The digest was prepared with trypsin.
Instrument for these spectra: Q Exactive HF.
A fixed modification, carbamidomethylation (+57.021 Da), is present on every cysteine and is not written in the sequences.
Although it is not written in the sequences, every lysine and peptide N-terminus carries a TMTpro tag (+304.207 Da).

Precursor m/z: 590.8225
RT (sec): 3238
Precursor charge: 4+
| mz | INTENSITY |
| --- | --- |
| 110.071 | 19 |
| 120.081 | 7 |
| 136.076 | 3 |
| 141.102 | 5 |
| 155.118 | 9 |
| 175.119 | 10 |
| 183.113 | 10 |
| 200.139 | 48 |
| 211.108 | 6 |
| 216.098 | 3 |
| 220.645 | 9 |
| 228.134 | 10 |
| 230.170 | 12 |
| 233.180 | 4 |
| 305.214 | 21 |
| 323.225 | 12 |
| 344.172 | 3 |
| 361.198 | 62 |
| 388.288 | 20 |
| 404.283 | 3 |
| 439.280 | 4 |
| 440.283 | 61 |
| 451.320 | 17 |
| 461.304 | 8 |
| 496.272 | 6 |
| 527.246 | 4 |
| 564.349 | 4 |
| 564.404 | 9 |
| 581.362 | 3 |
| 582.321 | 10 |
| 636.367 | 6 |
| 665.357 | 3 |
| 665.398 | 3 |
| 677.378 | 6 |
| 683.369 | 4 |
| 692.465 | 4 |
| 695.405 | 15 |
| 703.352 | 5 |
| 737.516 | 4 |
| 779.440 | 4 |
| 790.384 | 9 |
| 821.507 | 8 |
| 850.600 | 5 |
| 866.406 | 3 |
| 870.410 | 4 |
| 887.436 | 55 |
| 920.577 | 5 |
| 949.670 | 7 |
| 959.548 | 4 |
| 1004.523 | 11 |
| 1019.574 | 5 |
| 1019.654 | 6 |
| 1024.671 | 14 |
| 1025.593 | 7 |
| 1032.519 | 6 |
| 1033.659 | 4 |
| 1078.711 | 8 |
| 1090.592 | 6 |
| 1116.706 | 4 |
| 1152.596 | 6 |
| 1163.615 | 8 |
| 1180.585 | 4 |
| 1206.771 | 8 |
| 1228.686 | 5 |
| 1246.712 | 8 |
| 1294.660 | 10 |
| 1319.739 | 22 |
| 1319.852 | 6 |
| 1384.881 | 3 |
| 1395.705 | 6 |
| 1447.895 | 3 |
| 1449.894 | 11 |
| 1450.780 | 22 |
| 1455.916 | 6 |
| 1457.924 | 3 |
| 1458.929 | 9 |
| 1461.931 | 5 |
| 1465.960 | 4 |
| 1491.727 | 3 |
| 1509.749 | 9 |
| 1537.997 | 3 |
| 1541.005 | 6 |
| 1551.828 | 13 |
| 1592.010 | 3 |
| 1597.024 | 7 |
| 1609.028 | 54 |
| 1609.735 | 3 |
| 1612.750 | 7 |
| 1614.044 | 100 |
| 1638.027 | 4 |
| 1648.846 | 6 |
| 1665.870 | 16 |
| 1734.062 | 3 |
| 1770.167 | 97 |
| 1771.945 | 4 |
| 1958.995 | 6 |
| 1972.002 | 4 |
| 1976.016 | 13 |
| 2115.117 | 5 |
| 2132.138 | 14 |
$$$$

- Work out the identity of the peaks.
  y2 361.198
y7 887.436
y8 1319.739
y9 1450.780
tag ion 305.214
y11 1665.870
b3 695.405
y10 1551.828
y1 175.119
y6 790.384
y11-NH3 1648.846
y5 703.352
internal PSNLD 527.246
internal NTMK 779.440
y7-NH3 870.410
immonium Y 136.076
y2-NH3 344.172
internal TMK 665.398

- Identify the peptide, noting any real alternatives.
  {"NLYNTMKPSNLDWR": "98%"}

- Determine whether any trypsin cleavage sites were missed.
  Missed sites: 0.